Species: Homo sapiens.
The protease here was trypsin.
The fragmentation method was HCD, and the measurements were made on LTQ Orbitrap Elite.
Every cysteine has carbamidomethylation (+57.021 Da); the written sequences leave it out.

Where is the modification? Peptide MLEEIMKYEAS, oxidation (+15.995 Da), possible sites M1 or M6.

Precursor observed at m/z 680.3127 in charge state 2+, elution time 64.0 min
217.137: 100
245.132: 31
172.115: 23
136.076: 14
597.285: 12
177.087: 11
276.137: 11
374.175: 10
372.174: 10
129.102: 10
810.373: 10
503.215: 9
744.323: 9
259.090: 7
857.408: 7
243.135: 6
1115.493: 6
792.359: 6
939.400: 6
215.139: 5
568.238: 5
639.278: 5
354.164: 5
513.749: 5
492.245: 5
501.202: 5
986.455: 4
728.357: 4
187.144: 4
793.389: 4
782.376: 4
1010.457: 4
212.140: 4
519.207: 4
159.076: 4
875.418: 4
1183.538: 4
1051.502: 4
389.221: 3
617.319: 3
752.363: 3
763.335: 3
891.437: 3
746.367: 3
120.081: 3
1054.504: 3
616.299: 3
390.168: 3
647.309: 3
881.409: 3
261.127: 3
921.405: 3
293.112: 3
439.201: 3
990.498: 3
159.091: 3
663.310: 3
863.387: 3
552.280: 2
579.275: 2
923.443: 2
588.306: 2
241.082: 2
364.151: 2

The signal assigned to b2 at 245.132, b3 at 374.175 and b4 at 503.215 is compatible with M6 and not with M1. MLEEIM[Oxidation]KYEAS, modified at M6.

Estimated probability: 0.99
What each peak is: 177.087 is y2, 597.285 is y5, 744.323 is y6, 857.408 is y7, 986.455 is y8, 1115.493 is y9, 245.132 is b2, 374.175 is b3, 503.215 is b4, 616.299 is b5, 763.335 is b6, 891.437 is b7, 1054.504 is b8, 1183.538 is b9, 159.076 is y2-H2O, 579.275 is y5-H2O, 364.151 is y6-NH3++, 1051.502 is y9-CH4SO, 990.498 is b8-CH4SO, 217.137 is a2, 588.306 is a5, 215.139 is internal LE-CO, 241.082 is internal EE-H2O, 243.135 is internal LE, 259.090 is internal EE, 261.127 is internal IM[Oxidation], 276.137 is internal M[Oxidation]K, 293.112 is internal YE, 354.164 is internal LEE-H2O, 372.174 is internal LEE, 389.221 is internal IM[Oxidation]K, 390.168 is internal EIM[Oxidation], 439.201 is internal M[Oxidation]KY, 492.245 is internal KYEA, 136.076 is imm. Y